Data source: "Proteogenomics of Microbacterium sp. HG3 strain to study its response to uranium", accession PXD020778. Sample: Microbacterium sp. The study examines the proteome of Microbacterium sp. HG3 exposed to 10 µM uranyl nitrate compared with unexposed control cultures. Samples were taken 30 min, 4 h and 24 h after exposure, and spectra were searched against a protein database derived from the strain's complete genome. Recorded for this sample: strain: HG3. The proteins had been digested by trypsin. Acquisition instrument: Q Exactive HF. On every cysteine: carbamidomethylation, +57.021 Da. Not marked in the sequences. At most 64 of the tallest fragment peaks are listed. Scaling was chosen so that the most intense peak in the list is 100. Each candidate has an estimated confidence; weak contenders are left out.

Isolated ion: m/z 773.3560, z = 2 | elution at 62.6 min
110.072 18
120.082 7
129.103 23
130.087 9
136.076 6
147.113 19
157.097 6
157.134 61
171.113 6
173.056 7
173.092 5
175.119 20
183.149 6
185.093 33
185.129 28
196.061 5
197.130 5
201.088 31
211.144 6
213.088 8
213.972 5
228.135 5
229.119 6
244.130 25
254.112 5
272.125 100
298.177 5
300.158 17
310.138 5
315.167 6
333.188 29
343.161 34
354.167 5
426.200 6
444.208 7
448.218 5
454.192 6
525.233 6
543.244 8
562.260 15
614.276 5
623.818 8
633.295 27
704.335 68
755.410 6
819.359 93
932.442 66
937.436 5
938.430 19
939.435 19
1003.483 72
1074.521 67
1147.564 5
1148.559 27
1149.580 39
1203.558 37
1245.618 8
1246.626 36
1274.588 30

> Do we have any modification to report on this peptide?
Reportable modification: yes; deamidation on N1.

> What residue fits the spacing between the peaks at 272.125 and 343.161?
Here the gap is 71.036, a match for alanine (A) with its residue mass of 71.037.

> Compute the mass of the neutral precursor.
Result 1544.697 Da; calc: (m/z − 1.00728) × 2.

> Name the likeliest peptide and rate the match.
* N(+0.98)GVAEAAIDAANDASR (secure)

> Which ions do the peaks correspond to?
129.103	int. GV-CO
157.097	int. GV
157.134	int. AI-CO
171.113	int. VA
173.056	b2
173.092	int. AE-CO
175.119	y1
185.129	int. AI
201.088	int. AE
228.135	int. GVA
229.119	int. ID
244.130	a3
254.112	b3-H2O
272.125	b3
300.158	int. VAE
315.167	a4
333.188	y3
343.161	b4
448.218	y4
454.192	b5-H2O
525.233	b6-H2O
543.244	b6
562.260	y5
614.276	b7
633.295	y6
704.335	y7
819.359	y8
932.442	y9
1003.483	y10
1074.521	y11
1203.558	y12
1274.588	y13

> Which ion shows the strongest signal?
m/z 272.125, ion b3, the first 3 residues (NGV), charge 1+.

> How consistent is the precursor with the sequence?
The computed m/z is 773.3606; the error is therefore -6.0 ppm.

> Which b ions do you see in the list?
b2, b3, b4, b6 and b7.